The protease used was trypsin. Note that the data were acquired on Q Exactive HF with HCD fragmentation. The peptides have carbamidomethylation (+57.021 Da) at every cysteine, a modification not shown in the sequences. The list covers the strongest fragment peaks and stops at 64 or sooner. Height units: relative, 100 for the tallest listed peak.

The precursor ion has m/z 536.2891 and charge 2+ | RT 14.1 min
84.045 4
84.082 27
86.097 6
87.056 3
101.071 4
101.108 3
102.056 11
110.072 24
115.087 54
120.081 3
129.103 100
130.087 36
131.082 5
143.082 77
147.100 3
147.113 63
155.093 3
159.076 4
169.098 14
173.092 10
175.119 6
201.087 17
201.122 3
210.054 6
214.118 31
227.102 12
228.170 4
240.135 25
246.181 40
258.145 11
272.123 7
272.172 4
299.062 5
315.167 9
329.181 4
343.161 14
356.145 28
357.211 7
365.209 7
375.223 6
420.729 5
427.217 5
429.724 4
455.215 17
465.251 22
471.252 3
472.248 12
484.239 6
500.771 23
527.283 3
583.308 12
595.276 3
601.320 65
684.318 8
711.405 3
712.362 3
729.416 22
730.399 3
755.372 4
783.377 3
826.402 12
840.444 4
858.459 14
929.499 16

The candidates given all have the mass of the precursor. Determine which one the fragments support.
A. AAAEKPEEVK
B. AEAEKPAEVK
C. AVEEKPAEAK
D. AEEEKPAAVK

A

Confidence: confident
Fragment matches:
- immonium E-H2O, 84.045
- immonium K-NH3, 84.082
- immonium K, 101.108
- immonium E, 102.056
- a2, 115.087
- y1-H2O, 129.103
- y1-NH3, 130.087
- b2, 143.082
- y1, 147.113
- int(AE-CO), 173.092
- int(AE), 201.087
- b3, 214.118
- int(PE), 227.102
- y2-H2O, 228.170
- int(EK-H2O), 240.135
- y2, 246.181
- int(EK), 258.145
- int(AAE), 272.123
- a4, 315.167
- int(AEK), 329.181
- b4, 343.161
- int(PEE), 356.145
- y3-H2O, 357.211
- y6(2+), 365.209
- y3, 375.223
- y7-H2O(2+), 420.729
- int(PEEV), 455.215
- y8(2+), 465.251
- b5, 471.252
- int(EKPE), 484.239
- y9(2+), 500.771
- p-H2O(2+), 527.283
- y5-H2O, 583.308
- y5, 601.320
- y6-H2O, 711.405
- y6, 729.416
- b8, 826.402
- y7-H2O, 840.444
- y7, 858.459
- y8, 929.499